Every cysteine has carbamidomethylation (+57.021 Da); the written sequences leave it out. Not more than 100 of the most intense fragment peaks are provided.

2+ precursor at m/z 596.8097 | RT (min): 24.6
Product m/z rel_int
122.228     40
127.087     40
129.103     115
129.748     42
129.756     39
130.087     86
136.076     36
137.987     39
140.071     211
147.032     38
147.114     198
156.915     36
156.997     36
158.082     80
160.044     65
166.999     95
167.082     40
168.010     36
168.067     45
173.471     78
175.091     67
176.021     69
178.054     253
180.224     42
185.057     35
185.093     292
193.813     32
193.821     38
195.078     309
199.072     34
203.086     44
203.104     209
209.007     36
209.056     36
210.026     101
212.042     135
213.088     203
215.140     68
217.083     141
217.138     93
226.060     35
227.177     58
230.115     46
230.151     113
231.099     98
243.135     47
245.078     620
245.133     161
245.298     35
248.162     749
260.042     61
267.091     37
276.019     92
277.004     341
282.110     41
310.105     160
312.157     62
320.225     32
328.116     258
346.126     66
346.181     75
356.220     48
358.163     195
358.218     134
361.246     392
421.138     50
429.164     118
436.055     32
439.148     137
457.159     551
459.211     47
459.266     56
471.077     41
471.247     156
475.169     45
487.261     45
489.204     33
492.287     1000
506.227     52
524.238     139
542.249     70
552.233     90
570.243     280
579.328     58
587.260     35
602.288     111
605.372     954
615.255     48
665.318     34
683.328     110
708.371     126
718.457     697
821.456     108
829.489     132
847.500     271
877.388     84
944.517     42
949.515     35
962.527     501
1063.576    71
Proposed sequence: ETDELIMITK
Reliability: 0.99
Precursor mass error: -0.7 ppm | Matched intensity: 65% | Backbone bonds with an ion: 9 of 9 | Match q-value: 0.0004 | Source protein: DNA gyrase subunit A (gyrA, Q1PZI6) | Location: 755-764 | Organism: Kuenenia stuttgartiensis | Precursor neutral mass: 1191.605 Da | Residues the ladder does not order: none
Peaks accounted for: y1-H2O = 129.103, y1-NH3 = 130.087, y1 = 147.114, internal TD-H2O = 199.072, a2 = 203.104, b2-H2O = 213.088, internal IT = 215.140, internal TD = 217.083, internal IM-CO = 217.138, internal LI = 227.177, y2-H2O = 230.151, b2 = 231.099, internal EL = 243.135, internal DE = 245.078, internal IM = 245.133, y2 = 248.162, b3-H2O = 328.116, b3 = 346.126, internal MIT = 346.181, internal ELI = 356.220, internal DEL = 358.163, internal LIM = 358.218, y3 = 361.246, b4-H2O = 457.159, internal TDEL = 459.211, internal IMIT = 459.266, internal DELI = 471.247, b4 = 475.169, internal ELIM = 487.261, y4 = 492.287, b5-H2O = 570.243, y5 = 605.372, b6-H2O = 683.328, y6 = 718.457, y7-H2O = 829.489, y7 = 847.500, y8-H2O = 944.517, y8 = 962.527, y9 = 1063.576
Probably co-isolated: AATQIEGFLSR (2+, m/z 596.82): y5 = 579.328, y6 = 708.371, y7 = 821.456, y8 = 949.515

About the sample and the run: The specimen is from Candidatus Kuenenia stuttgartensis. Cell extract of the anammox bacterium Kuenenia stuttgartiensis strain CSTR1 was separated by size exclusion chromatography into 0.5 mL fractions. Each fraction and the crude extract were analysed by shotgun proteomics to map protein elution profiles. Sample details: run type: fraction series; strain: CSTR1; material: cell extract; extract: size exclusion fraction F4 (0.5 mL); fraction: F4. Digested with trypsin. The mass spectrometer used was Orbitrap Fusion, with HCD as the fragmentation method.